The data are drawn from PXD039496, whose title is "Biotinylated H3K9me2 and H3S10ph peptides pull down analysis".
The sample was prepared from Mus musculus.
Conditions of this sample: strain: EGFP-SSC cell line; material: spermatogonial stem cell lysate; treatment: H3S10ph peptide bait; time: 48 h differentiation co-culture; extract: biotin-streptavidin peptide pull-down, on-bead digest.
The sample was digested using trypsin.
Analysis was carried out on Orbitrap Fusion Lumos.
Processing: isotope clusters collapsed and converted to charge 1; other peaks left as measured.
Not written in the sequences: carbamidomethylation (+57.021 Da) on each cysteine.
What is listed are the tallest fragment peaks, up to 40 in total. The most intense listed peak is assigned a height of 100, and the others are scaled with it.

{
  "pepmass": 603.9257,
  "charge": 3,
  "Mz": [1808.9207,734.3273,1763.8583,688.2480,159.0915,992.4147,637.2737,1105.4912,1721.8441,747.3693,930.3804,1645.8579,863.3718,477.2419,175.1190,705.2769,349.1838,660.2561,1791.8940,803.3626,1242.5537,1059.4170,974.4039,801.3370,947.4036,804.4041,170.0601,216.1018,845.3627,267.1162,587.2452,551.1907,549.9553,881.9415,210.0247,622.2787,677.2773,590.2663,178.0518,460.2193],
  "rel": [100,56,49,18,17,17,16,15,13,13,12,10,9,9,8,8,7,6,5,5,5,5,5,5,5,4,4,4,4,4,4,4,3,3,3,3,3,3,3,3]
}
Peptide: WEDHHIEEPCQSSR
Est. probability: 0.99
Other contenders: none
Modifications: only the fixed ones | Molecular formula: C75H108N24O27S | Precursor mass error: +0.9 ppm | Intensity explained: 41% | Backbone bonds with an ion: 9 of 13 | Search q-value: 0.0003 | Measured neutral mass: 1808.755 Da
Labelled peaks: 734.3273 (y6+), 159.0915 (imm. W), 992.4147 (y8+), 637.2737 (y5+), 1105.4912 (y9+), 863.3718 (y7+), 477.2419 (y4+), 175.1190 (y1+), 705.2769 (b5+), 349.1838 (y3+), 1242.5537 (y10+), 974.4039 (y8-H2O+), 947.4036 (b7+), 845.3627 (y7-H2O+), 587.2452 (b9++), 677.2773 (a5+), 460.2193 (y4-NH3+)